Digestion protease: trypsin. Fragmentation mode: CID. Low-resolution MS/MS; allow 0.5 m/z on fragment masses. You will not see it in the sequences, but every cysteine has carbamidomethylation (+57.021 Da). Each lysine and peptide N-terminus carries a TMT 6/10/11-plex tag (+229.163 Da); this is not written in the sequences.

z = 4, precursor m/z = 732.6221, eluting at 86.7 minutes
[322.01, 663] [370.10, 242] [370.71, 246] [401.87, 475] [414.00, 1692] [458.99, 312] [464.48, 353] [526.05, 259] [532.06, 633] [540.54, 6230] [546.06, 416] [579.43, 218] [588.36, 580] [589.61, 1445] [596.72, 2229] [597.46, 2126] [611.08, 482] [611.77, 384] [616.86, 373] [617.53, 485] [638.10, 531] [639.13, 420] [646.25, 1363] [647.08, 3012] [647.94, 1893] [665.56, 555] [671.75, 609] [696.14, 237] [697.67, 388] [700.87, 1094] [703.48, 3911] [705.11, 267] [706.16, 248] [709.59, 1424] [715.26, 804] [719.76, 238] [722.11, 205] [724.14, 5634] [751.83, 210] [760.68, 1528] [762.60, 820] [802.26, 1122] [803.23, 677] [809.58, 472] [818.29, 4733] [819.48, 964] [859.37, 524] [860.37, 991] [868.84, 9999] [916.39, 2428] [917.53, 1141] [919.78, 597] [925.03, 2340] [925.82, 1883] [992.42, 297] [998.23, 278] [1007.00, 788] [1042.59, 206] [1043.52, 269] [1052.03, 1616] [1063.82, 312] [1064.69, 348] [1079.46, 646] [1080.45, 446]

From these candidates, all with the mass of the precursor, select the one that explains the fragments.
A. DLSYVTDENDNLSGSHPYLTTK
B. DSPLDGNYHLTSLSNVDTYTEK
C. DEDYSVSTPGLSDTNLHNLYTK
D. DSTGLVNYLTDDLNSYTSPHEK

The answer is D.

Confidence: confident
Fragment annotation:
y8^2+ 589.61
y9^2+ 646.25
y11^2+ 760.68
y12^2+ 818.29
y13^2+ 868.84
y14^2+ 925.03
y16^3+ 709.59
b6 802.26
b7 916.39
b8 1079.46
b9^2+ 596.72
b12^2+ 762.60
y5^2+ or b2-18 414.00
b6 isotope 803.23
b7 isotope 917.53
b8 isotope 1080.45